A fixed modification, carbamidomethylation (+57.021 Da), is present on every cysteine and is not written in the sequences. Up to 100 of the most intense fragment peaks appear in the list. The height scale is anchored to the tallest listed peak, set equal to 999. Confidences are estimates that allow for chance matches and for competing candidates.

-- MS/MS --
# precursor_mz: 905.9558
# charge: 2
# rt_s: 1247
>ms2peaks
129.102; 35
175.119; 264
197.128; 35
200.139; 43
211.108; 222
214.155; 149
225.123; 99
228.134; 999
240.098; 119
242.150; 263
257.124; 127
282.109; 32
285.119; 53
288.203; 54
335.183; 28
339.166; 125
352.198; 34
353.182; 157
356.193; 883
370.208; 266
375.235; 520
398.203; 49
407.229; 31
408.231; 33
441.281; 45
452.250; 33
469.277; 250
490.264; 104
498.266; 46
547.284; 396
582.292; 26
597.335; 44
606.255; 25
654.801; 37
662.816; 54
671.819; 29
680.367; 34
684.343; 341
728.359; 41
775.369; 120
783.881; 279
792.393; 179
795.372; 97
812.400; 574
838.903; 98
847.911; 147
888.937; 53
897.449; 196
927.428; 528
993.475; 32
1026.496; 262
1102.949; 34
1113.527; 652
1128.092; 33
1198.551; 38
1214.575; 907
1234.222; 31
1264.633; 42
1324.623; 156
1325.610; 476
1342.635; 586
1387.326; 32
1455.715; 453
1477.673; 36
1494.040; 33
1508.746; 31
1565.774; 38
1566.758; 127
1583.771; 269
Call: VQQLQTSVDQHGDSLR (99%)
Mods: none; Monoisotopic mass: 1809.8969 Da; Precursor error: +0.1 ppm; Share of listed intensity explained: 89%; Bonds covered: 14 of 15; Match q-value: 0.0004; Source protein: Keratin 4 (KRT4, A0A452G800); Order not shown by the fragments: V1-Q2
Explained peaks:
* 175.119 = y1
* 200.139 = a2
* 211.108 = b2-NH3
* 214.155 = internal QL-CO
* 228.134 = b2
* 242.150 = internal QL
* 257.124 = internal QQ
* 288.203 = y2
* 339.166 = b3-NH3
* 356.193 = b3
* 370.208 = internal QQL
* 375.235 = y3
* 441.281 = a4
* 452.250 = b4-NH3
* 469.277 = b4
* 490.264 = y4
* 498.266 = internal QQLQ
* 547.284 = y5
* 597.335 = b5
* 662.816 = y12-H2O^2
* 671.819 = y12^2
* 680.367 = b6-H2O
* 684.343 = y6
* 728.359 = y13^2
* 783.881 = y14-NH3^2
* 792.393 = y14^2
* 795.372 = y7-NH3
* 812.400 = y7
* 847.911 = y15-NH3^2
* 897.449 = precursor-NH3^2
* 927.428 = y8
* 1026.496 = y9
* 1113.527 = y10
* 1214.575 = y11
* 1264.633 = b11
* 1324.623 = y12-H2O
* 1325.610 = y12-NH3
* 1342.635 = y12
* 1455.715 = y13
* 1565.774 = y14-H2O
* 1566.758 = y14-NH3
* 1583.771 = y14

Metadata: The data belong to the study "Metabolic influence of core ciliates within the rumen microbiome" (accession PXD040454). The specimen is from Capra hircus. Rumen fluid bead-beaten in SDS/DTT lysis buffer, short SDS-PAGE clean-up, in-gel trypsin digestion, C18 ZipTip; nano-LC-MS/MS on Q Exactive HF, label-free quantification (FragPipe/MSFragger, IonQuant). The sample: material: rumen fluid. Proteolysis was carried out with trypsin. The data come from Q Exactive HF.